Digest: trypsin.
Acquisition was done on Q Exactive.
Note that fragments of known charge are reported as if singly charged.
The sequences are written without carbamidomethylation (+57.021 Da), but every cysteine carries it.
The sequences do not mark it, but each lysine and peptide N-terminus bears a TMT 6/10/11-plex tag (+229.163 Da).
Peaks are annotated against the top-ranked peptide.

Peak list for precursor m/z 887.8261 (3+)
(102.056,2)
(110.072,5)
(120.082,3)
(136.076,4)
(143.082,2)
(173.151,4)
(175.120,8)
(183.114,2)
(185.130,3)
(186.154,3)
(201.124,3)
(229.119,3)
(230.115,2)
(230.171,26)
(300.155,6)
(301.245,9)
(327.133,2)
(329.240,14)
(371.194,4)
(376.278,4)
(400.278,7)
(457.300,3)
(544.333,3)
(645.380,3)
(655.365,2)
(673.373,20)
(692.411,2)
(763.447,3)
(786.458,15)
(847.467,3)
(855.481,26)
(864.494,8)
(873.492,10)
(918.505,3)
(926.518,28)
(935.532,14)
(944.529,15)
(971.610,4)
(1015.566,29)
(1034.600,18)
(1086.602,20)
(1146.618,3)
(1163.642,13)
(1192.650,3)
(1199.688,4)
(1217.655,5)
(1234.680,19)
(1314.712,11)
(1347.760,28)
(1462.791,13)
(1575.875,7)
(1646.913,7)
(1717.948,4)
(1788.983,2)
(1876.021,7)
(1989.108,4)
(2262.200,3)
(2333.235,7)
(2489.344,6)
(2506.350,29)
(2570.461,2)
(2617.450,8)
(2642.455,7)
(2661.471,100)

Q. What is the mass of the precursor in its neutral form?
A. Subtract 1.00728 from the m/z and multiply the result by 3: 2660.456 Da.

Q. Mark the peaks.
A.
m/z 2661.47: prec
m/z 1015.57: b(9)
m/z 1347.76: y(10)
m/z 926.52: b(8)-H2O
m/z 230.17: whole tag
m/z 855.48: b(7)-H2O
m/z 673.37: b(5)
m/z 1086.60: b(10)
m/z 1234.68: y(9)
m/z 1034.60: y(7)
m/z 786.46: b(6)
m/z 944.53: b(8)
m/z 935.53: y(6)
m/z 329.24: b(1)
m/z 1462.79: y(11)
m/z 1163.64: y(8)
m/z 1314.71: b(12)
m/z 873.49: b(7)
m/z 301.25: a(1)
m/z 864.49: y(5)
m/z 175.12: y(1)
m/z 1575.88: y(12)
m/z 1646.91: y(13)
m/z 1876.02: y(16)
m/z 400.28: b(2)
m/z 2333.24: y(21)
m/z 300.16: int ALD
m/z 1217.66: y(9)-NH3
m/z 1717.95: y(14)
m/z 1199.69: b(11)
m/z 371.19: int AALD
m/z 1989.11: y(17)
m/z 2262.20: y(20)
m/z 918.51: y(6)-NH3
m/z 457.30: b(3)
m/z 544.33: b(4)
m/z 763.45: y(4)
m/z 185.13: int AL
m/z 645.38: a(5)
m/z 229.12: int LD
m/z 201.12: int IS
m/z 847.47: y(5)-NH3
m/z 1146.62: y(8)-NH3
m/z 655.37: b(5)-H2O
m/z 230.12: int SAA
m/z 1788.98: y(15)
m/z 143.08: int AA
m/z 102.06: E immonium
m/z 183.11: int IS-H2O
m/z 692.41: y(3)

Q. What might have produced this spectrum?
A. VAGSEISAAALDIAEVATACKR
Probability: 99%

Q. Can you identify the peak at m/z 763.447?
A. The peak at m/z 763.447 is the ion y(4), which here means the last 4 residues (ACKR), charge 1+.

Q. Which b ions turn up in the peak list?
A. b1, b2, b3, b4, b5, b6, b7, b8, b9, b10, b11 and b12.

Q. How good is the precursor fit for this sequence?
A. Theoretical m/z 887.8264; mass error -0.3 ppm.